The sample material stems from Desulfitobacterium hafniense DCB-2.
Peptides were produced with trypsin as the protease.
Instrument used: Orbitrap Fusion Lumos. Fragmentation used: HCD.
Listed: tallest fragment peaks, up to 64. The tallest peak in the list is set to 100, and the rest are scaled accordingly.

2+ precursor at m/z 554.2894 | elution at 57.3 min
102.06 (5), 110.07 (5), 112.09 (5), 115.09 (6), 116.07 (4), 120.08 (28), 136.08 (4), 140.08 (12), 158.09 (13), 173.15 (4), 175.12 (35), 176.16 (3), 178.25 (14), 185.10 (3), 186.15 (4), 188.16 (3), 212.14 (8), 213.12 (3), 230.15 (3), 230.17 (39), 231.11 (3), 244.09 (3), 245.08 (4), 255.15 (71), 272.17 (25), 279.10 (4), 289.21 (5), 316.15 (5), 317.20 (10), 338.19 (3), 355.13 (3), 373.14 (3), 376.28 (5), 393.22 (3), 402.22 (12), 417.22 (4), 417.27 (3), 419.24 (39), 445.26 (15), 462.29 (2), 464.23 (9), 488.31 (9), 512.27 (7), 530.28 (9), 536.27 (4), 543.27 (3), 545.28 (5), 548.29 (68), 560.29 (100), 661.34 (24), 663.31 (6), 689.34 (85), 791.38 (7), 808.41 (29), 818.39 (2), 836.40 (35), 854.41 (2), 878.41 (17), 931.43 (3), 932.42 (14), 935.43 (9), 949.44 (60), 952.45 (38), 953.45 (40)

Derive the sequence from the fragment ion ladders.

The 2+ precursor at m/z 554.2894 corresponds to a neutral mass of 1106.564 Da.

y series, C-terminal end first, starting from the mass of water plus a proton (19.018):
y1 175.12: +156.10 = R
y2 272.17: +97.05 = P
y3 419.24: +147.07 = F
y4 548.29: +129.05 = E
y5 663.31: +115.02 = D
y6 791.38: +128.07 = Q
Last y ion to whole peptide (MH+): 316.19 = S with the terminal +229.16

b ions: N-terminus first, starting mass one proton (1.007):
b1 317.20: +316.19 = S with the terminal +229.16
b2 445.26: +128.06 = Q
b3 560.29: +115.03 = D
b4 689.34: +129.05 = E
b5 836.40: +147.06 = F
The last b ion falls 253.16 short of MH+ minus water, which corresponds to perhaps P + R (order unknown)

Matched to [TMT6plex]-SQDEFPR, 1106.556 Da calc.

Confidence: 99%
Ions assigned: 560.29 [b3] | 689.34 [b4] | 255.15 [y2-NH3] | 548.29 [y4] | 419.24 [y3] | 230.17 [intact tag] | 175.12 [y1] | 836.40 [b5] | 808.41 [a5] | 120.08 [Imm-F] | 272.17 [y2] | 661.34 [a4] | 445.26 [b2] | 158.09 [y1-NH3] | 402.22 [y3-NH3] | 317.20 [b1] | 530.28 [y4-H2O] | 791.38 [y6] | 663.31 [y5] | 112.09 [Imm-R-NH3] | 289.21 [a1] | 545.28 [p-H2O++] | 102.06 [Imm-E] | 245.08 [int. DE] | 373.14 [int. QDE] | 244.09 [int. QD] | 417.27 [a2] | 355.13 [int. QDE-H2O] | 543.27 [b3-NH3] | 818.39 [b5-H2O]